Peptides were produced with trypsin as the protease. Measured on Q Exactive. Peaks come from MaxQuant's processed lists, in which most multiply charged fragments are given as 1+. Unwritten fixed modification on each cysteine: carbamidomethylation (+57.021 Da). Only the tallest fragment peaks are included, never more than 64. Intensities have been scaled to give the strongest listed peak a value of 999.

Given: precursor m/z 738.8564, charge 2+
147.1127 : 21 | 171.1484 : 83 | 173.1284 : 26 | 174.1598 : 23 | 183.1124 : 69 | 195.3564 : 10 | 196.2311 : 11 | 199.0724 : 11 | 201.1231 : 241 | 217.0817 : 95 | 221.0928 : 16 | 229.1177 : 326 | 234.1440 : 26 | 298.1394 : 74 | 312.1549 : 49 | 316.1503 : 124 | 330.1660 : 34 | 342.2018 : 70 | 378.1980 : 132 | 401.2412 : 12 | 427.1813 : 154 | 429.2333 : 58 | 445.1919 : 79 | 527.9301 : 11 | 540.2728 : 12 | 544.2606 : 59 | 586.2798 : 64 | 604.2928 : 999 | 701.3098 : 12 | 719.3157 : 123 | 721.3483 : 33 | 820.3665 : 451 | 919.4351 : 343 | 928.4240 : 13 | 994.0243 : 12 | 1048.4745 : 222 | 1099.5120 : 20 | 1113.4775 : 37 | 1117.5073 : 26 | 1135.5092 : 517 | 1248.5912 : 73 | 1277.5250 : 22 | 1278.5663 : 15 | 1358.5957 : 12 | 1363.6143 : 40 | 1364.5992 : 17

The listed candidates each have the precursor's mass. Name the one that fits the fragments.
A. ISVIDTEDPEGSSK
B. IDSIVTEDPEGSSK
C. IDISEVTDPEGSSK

IDISEVTDPEGSSK (C).

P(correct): 99%
Ion assignments:
| m/z | ion |
|---|---|
| 147.1127 | y1 |
| 199.0724 | internal-SE-H2O |
| 201.1231 | a2 |
| 217.0817 | internal-SE |
| 229.1177 | b2 |
| 234.1440 | y2 |
| 298.1394 | internal-DIS-H2O |
| 312.1549 | internal-ISE-H2O |
| 316.1503 | internal-DIS |
| 330.1660 | internal-ISE |
| 342.2018 | b3 |
| 378.1980 | y4 |
| 401.2412 | a4 |
| 429.2333 | b4 |
| 445.1919 | internal-DISE |
| 586.2798 | y6-H2O |
| 604.2928 | y6 |
| 701.3098 | y7-H2O |
| 719.3157 | y7 |
| 820.3665 | y8 |
| 919.4351 | y9 |
| 1048.4745 | y10 |
| 1099.5120 | b10 |
| 1117.5073 | y11-H2O |
| 1135.5092 | y11 |
| 1248.5912 | y12 |
| 1363.6143 | y13 |